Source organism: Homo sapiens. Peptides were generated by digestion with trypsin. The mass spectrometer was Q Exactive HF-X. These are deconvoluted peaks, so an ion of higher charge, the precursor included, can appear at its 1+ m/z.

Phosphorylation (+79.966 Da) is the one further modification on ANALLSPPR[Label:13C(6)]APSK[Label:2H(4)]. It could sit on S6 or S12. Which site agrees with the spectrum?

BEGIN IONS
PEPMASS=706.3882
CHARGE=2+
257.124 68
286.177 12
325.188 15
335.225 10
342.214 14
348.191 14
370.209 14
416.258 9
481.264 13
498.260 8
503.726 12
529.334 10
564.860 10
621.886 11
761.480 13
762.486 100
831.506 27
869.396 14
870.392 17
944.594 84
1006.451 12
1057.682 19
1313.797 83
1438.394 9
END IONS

Position of the modification: S6. Written out: ANALLS[Phospho]PPR[Label:13C(6)]APSK[Label:2H(4)]. A fit to y3 at 335.225 and y7 at 762.486 is obtained with S6 and not with S12.

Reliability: very high, 99%
Peak assignments: b3 (257.124), y3 (335.225), a4 (342.214), b4 (370.209), y8-H3PO4^2 (416.258), y10-H3PO4^2 (529.334), y11-H3PO4^2 (564.860), y12-H3PO4^2 (621.886), y7 (762.486), y8-H3PO4 (831.506), y9-H3PO4 (944.594), y10-H3PO4 (1057.682)